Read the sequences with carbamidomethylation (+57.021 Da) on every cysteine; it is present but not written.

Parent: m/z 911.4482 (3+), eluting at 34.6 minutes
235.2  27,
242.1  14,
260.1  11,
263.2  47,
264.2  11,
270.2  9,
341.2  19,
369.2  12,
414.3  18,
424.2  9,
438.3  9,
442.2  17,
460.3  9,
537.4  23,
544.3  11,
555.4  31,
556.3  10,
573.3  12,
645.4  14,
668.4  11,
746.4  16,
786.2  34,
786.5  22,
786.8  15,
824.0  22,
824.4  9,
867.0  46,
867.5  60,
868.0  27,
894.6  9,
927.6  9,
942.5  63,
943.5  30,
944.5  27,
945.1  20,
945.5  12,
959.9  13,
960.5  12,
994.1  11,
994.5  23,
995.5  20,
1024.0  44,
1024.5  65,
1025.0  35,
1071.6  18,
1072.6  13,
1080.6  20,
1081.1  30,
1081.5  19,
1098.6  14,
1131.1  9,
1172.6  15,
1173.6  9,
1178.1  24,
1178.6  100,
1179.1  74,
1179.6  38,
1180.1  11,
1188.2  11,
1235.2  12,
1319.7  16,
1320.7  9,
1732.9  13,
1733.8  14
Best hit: DGSVTLIGAVSPSGGDFTEPVTTHTMR
ID confidence: 99%
PTMs: none
Formula: C116H186N32O42S
Calculated mass: 2731.3123 Da
Precursor mass error: +3.8 ppm
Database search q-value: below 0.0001
Protein: A-type ATP synthase subunit A (atpA, A9A2R0)
Species: Nitrosopumilus maritimus
Observed mass: 2731.323 Da
Peaks accounted for:
* 242.1 = b3-H2O
* 260.1 = b3
* 341.2 = b4-H2O
* 442.2 = b5-H2O
* 460.3 = b5
* 544.3 = y4
* 555.4 = b6-H2O
* 556.3 = b6-H2O M+1
* 573.3 = b6
* 645.4 = y5
* 668.4 = b7-H2O
* 746.4 = y6
* 867.0 = y16 2+
* 942.5 = y8
* 943.5 = y8 M+1
* 959.9 = y18 2+
* 994.1 = b21 2+
* 1024.0 = y20 2+
* 1071.6 = y9
* 1072.6 = y9 M+1
* 1080.6 = y21 2+
* 1172.6 = y10
* 1173.6 = y10 M+1
* 1178.6 = y23-H2O 2+
* 1319.7 = y11
* 1320.7 = y11 M+1
* 1732.9 = y16
* 1733.8 = y16 M+1

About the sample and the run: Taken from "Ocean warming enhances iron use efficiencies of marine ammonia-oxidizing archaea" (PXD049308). The biological material was derived from Nitrosopumilus maritimus SCM1. Experimental condition: strain: SCM1; material: whole cells; medium: trace metal clean medium with 1 mM ammonia. Digest: trypsin. Run on Orbitrap Fusion. Fragments were measured at unit resolution, so match them within 0.5 m/z.